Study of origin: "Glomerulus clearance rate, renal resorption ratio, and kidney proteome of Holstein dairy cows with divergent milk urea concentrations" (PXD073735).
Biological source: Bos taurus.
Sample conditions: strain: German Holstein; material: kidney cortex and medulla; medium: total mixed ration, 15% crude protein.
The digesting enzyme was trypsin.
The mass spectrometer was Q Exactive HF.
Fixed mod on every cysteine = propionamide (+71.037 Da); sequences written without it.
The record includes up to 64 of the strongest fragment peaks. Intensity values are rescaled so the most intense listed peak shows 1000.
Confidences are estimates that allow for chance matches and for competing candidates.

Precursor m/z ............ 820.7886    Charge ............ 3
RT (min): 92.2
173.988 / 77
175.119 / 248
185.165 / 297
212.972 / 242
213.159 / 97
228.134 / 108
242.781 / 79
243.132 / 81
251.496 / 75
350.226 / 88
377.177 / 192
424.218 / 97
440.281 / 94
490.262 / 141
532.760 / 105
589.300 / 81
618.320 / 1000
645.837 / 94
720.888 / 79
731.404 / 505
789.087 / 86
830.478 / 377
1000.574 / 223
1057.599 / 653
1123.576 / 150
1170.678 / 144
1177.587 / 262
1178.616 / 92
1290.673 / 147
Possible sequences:
  ELAQSIFM(ox)AGILIGGLVLGALSDR, probability 90%
Modified residues: oxidation on M8
Molecular formula: C110H186N28O33S
Bonds covered: 11 of 23
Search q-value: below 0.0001
Observed mass: 2459.344 Da
Peak labels: 618.320 [y6] | 1057.599 [y11] | 731.404 [y7] | 830.478 [y8] | 185.165 [internal LV-CO] | 1177.587 [b11] | 175.119 [y1] | 1000.574 [y10] | 377.177 [y3] | 1290.673 [b12] | 1170.678 [y12] | 490.262 [y4] | 228.134 [internal IGG] | 213.159 [internal LV] | 424.218 [b4-H2O] | 243.132 [b2]